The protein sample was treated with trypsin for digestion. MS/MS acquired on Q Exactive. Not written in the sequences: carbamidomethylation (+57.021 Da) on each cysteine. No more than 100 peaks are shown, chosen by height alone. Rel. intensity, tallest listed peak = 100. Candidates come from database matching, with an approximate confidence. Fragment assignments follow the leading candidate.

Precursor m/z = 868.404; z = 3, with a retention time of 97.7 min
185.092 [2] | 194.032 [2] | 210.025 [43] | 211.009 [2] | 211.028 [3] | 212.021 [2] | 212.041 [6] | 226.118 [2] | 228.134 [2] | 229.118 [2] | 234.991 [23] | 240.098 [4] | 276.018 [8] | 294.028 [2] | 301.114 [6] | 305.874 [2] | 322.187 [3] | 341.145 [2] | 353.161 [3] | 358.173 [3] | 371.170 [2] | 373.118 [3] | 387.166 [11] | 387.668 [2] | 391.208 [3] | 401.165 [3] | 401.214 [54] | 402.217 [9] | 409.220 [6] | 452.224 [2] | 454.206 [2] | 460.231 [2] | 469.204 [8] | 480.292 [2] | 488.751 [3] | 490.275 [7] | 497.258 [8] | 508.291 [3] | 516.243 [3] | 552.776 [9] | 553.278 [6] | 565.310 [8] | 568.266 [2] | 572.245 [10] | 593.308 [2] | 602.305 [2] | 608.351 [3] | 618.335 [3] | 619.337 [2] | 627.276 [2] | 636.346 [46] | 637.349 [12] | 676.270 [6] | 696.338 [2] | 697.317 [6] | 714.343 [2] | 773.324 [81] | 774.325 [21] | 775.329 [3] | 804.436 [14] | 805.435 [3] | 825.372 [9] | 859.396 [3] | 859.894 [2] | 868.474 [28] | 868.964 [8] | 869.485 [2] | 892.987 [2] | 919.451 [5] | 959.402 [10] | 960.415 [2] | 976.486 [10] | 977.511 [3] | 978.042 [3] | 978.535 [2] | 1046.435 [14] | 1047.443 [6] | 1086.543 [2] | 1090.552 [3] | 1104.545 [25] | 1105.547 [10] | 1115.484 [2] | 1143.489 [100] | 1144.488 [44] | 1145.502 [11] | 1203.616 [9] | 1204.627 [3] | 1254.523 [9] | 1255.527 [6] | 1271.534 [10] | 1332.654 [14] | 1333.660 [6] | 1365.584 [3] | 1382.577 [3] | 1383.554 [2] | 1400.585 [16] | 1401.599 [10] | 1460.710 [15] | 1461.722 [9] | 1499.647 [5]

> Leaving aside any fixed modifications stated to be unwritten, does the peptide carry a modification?
Yes, the peptide is modified: deamidation on N10.

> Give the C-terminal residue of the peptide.
R = arginine.

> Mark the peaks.
401.214 y3 +PER | 516.243 y4 +D | 676.270 y5 +C | 773.324 y6 +P | 387.166 y6²⁺ | 959.402 y7 +W | 1046.435 y8 +S | 1143.489 y9 +P | 572.245 y9²⁺ | 1271.534 y10 +Q | 1400.585 y11 +E | 1499.647 y12 +V | 322.187 b3 +ALH | 409.220 b4 +S | 508.291 b5 +V | 565.310 b6 +G | 636.346 b7 +A | 804.436 b9 +PA | 460.231 b10²⁺ +N[Deamidated] | 976.486 b11 +G | 488.751 b11²⁺ | 1104.545 b12 +Q | 552.776 b12²⁺ | 1203.616 b13 +V | 602.305 b13²⁺ | 1332.654 b14 +E | 1460.710 b15 +Q | 1254.523 y10-NH3 | 627.276 y10-H2O²⁺ | 1382.577 y11-H2O | 1383.554 y11-NH3 | 391.208 b4-H2O | 490.275 b5-H2O | 618.335 b7-H2O | 1086.543 b12-H2O | 593.308 b13-H2O²⁺ | 480.292 a5 | 608.351 a7 | 185.092 int PS | 226.118 int QP | 228.134 int QV | 229.118 int VE | 301.114 int N[Deamidated]GQ | 341.145 int PAN[Deamidated]G | 353.161 int PSW-H2O | 371.170 int PSW | 373.118 int PCD | 469.204 int PAN[Deamidated]GQ | 387.668 y6²⁺ isotope | 402.217 y3 isotope | 553.278 b12²⁺ isotope | 637.349 b7 isotope | 774.325 y6 isotope | 775.329 y6 2nd isotope | 805.435 b9 isotope | 1047.443 y8 isotope | 1105.547 b12 isotope | 1144.488 y9 isotope | 1204.627 b13 isotope | 1255.527 y10-NH3 isotope | 1333.660 b14 isotope | 1401.599 y11 isotope | 1461.722 b15 isotope

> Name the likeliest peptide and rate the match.
ALHSVGAPAN[Deamidated]GQVEQPSWPCDPER (high)

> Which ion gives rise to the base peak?
m/z 1143.489 is labelled y9, which refers to the last 9 residues (PSWPCDPER), charge 1+.

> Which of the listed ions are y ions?
y3, y4, y5, y6, y7, y8, y9, y10, y11 and y12.

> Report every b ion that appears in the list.
b3, b4, b5, b6, b7, b9, b10, b11, b12, b13, b14 and b15.

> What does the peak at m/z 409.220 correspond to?
The peak at m/z 409.220 comes from b4, that is, the first 4 residues (ALHS), charge 1+.